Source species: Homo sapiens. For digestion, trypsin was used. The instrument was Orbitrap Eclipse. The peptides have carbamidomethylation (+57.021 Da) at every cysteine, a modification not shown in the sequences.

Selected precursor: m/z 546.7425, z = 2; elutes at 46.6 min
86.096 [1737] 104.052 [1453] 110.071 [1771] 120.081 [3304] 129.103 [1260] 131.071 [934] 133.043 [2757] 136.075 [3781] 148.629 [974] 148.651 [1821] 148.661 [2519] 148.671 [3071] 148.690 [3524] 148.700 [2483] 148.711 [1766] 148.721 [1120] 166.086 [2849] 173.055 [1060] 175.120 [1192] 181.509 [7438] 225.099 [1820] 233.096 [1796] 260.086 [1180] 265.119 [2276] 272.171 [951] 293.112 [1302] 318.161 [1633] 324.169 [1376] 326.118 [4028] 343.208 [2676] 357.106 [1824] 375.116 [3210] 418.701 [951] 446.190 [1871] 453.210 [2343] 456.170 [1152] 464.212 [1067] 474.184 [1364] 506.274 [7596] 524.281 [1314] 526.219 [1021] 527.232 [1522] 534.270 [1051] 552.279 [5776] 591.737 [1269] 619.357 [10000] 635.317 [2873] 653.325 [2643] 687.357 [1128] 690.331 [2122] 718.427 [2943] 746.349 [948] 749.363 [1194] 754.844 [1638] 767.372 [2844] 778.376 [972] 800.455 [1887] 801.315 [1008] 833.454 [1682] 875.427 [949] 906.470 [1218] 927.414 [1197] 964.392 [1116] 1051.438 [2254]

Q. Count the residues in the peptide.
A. It has 9 residues.

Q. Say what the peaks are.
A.
y1 166.086
y2 326.118
b2 225.099
b3 324.169
b4 453.210
b5 552.279
b6 653.325
b7 767.372
b8 927.414
b5-H2O 534.270
b6-H2O 635.317
b6-H2O(2+) 318.161
b7-H2O 749.363
a5 524.281
immonium H 110.071
immonium F 120.081
immonium C(cam) 133.043

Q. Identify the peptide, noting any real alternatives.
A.
* HSVEVTNCF | 0.99

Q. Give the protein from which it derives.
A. Eukaryotic translation initiation factor 3 subunit F (EIF3F, O00303), residues 127 to 135.

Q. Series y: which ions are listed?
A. y1 and y2.